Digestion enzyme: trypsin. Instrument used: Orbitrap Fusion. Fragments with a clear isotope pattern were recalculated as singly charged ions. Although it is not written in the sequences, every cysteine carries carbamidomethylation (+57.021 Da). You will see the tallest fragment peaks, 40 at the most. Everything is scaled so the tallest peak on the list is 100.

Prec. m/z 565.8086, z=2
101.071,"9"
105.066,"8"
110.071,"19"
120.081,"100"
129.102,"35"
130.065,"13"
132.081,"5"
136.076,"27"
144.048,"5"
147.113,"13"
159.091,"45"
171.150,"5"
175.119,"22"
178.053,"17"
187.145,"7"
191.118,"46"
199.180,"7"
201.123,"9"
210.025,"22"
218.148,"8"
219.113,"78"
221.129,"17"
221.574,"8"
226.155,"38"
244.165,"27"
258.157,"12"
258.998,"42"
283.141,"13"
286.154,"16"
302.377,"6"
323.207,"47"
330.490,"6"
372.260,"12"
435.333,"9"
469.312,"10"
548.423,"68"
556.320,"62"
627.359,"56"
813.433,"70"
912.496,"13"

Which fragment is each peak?
| m/z | ion |
|---|---|
| 175.119 | y1 +R |
| 556.320 | y5 |
| 627.359 | y6 +A |
| 813.433 | y7 +W |
| 912.496 | y8 +V |
| 219.113 | b2 +FA |
| 191.118 | a2 |
| 283.141 | APN internal |
| 286.154 | VW internal |
| 120.081 | F immonium |
| 159.091 | W immonium |

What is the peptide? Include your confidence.
FAVWAPNAVR
Match confidence: confident
Other candidates: -

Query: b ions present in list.
b2.

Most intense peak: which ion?
m/z 120.081 corresponds to F immonium, i.e. the immonium ion of phenylalanine.

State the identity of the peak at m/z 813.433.
It is y7 at m/z 813.433: the last 7 residues (WAPNAVR), charge 1+.

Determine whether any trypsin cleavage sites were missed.
The peptide contains none.